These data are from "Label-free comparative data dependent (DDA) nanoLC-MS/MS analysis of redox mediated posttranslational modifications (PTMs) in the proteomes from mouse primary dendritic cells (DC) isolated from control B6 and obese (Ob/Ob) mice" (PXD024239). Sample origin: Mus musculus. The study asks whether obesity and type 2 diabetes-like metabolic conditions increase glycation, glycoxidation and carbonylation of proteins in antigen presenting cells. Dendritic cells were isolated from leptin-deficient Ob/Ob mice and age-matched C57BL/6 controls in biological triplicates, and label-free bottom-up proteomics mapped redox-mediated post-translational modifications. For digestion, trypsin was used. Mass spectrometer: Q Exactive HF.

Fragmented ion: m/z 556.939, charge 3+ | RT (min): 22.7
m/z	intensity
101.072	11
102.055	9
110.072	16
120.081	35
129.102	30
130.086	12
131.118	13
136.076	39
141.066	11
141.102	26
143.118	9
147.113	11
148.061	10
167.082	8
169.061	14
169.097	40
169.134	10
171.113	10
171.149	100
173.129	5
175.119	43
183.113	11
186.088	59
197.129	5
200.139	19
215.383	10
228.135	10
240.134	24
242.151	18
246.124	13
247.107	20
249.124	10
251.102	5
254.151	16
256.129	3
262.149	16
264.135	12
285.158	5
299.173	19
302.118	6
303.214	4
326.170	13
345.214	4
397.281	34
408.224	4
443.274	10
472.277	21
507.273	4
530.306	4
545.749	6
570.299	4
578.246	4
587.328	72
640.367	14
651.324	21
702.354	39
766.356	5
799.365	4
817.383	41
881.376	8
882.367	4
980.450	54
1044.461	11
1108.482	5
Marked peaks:
175.12	y1
303.21	y2
507.27	y4
651.32	y6
326.17	y6++
766.36	y7
881.38	y8
1044.46	y9
443.27	y4-CH4SO
530.31	y5-CH4SO
587.33	y6-CH4SO
702.35	y7-CH4SO
817.38	y8-CH4SO
980.45	y9-CH4SO
578.25	y10-NH3++
171.15	a2
285.16	int VAN
299.17	int ANL
101.07	imm. Q
136.08	imm. Y
Putative peptide: VVANLQYDDGSGM(ox)KR, probability 0.70
Precursor neutral mass: 1667.795 Da